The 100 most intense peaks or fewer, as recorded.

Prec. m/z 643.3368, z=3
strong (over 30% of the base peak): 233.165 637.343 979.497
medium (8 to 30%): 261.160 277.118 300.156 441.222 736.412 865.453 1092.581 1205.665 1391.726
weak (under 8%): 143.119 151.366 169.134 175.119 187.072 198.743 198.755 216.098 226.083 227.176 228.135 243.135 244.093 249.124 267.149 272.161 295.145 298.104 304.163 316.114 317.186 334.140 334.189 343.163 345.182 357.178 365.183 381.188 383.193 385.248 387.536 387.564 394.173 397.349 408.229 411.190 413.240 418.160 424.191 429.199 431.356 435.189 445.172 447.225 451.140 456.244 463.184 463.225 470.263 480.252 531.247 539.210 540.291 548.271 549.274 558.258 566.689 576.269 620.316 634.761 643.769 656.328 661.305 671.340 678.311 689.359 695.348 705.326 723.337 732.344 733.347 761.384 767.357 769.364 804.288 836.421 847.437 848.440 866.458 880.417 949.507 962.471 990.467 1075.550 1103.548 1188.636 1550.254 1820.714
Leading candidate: IFFEGELINEVPVHER
Confidence in the match: 0.99
PTMs: none; Monoisotopic mass: 1926.9840 Da; Error: +2.4 ppm; Backbone bonds with an ion: 13 of 15; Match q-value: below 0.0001; Protein match: Component of SufBCD complex, ATP-binding component of ABC superfamily (sufC, A0A0B7GTI4)
Ions assigned:
175.119 y1
187.072 int. EG
216.098 int. NE-CO
226.083 int. NE-H2O
227.176 int. LI
228.135 int. IN
233.165 a2
243.135 int. EL
244.093 int. NE
249.124 int. FE-CO
261.160 b2
267.149 int. FF-CO
277.118 int. FE
295.145 int. FF
298.104 int. EGE-H2O
300.156 int. GEL
304.163 y2
316.114 int. EGE
334.140 int. FEG
334.189 int. PVH
343.163 int. NEV
357.178 int. INE
408.229 b3
413.240 int. GELI
424.191 y3-NH3
429.199 int. EGEL
441.222 y3
456.244 int. INEV
463.184 int. FEGE
470.263 int. ELIN
540.291 y4
620.316 y5-NH3
637.343 y5
705.326 b6-H2O
723.337 b6
736.412 y6
836.421 b7
847.437 y7-H2O
848.440 y7-H2O isotope
865.453 y7
866.458 y7 isotope
949.507 b8
962.471 y8-NH3
979.497 y8
1075.550 y9-NH3
1092.581 y9
1188.636 y10-NH3
1205.665 y10
1391.726 y12

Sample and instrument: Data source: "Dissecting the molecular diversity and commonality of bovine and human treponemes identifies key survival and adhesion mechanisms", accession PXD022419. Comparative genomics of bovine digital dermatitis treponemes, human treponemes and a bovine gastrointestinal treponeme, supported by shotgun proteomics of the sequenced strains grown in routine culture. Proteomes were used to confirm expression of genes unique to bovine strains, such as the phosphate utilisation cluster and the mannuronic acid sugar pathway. Digested with trypsin. The instrument in this experiment was Q Exactive.